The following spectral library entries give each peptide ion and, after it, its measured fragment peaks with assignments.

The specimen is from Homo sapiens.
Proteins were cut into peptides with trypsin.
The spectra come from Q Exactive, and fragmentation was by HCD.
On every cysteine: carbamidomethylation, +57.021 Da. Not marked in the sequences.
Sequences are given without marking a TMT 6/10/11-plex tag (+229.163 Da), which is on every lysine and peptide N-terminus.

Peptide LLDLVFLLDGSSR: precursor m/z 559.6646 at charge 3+
120.08	810	imm. F
136.08	26	?
158.09	105	y1-NH3
167.08	20	?
173.13	112	?
175.12	174	y1
185.09	41	?
199.18	45	?
201.12	83	internal LD-CO
216.10	64	?
219.15	18	?
227.10	130	?
227.11	23	?
229.12	19	internal LD
230.17	200	tag ion
233.13	158	?
233.16	130	internal FL-CO
245.12	71	y2-NH3
248.18	45	?
257.16	15	?
260.09	15	internal DGS
261.16	80	internal FL
262.15	23	y2
266.15	65	?
272.16	42	?
274.19	18	?
284.16	52	?
315.26	47	a1
329.11	15	?
340.19	143	?
343.25	105	b1
349.18	15	y3
368.18	98	?
371.17	21	?
376.28	195	?
387.27	47	?
388.19	45	y4-H2O
403.23	20	?
406.20	547	y4
431.23	22	?
456.34	104	b2
475.34	159	?
503.22	18	y5-H2O
504.20	17	y5-NH3
521.23	318	y5
534.34	48	?
570.36	37	?
571.37	999	b3
634.32	309	y6
638.41	67	?
648.38	79	?
656.45	71	a4
684.45	732	b4
747.40	137	y7
749.43	142	?
751.49	61	?
755.52	65	a5
782.52	18	?
783.52	511	b5
894.47	122	y8
902.59	16	a6
930.59	132	b6
1346.37	17	?
1651.58	17	?
Confidence: very strong, 99%

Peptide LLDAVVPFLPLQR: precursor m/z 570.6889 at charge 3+
120.08	53	imm. F
158.09	21	y1-NH3
175.12	124	y1
183.15	63	internal LP-CO
188.16	24	?
211.14	49	internal LP
217.13	302	internal PF-CO
225.13	19	?
226.12	20	?
230.17	286	tag ion
233.17	19	?
242.15	28	internal LQ
245.13	299	internal PF
257.16	11	y4(2+)
268.14	32	?
269.12	29	?
286.15	76	y2-NH3
303.18	27	y2
315.26	99	a1
339.20	94	internal PLQ
343.25	181	b1
356.23	34	?
358.21	60	internal PFL
376.28	59	?
382.21	19	?
399.23	11	y3-NH3
416.26	31	y3
428.35	19	a2
435.76	11	y7(2+)
453.28	28	?
455.27	26	internal PFLP
456.34	92	b2
471.31	27	?
479.26	19	?
489.36	26	?
495.30	11	y4-H2O
496.29	187	y4-NH3
513.31	494	y4
540.36	19	?
542.35	22	?
605.35	40	?
609.37	24	y5-NH3
614.41	66	a4
626.40	211	y5
641.40	47	?
642.40	999	b4
671.39	52	?
713.48	171	a5
740.47	28	?
741.47	540	b5
770.46	39	?
773.47	200	y6
789.00	18	?
789.51	21	?
840.54	91	b6
853.49	35	y7-NH3
870.52	620	y7
883.54	22	?
969.59	23	y8
1012.59	11	?
1041.08	58	?
1127.68	27	?
1179.63	19	?
1245.22	70	?
Confidence: very strong, 99%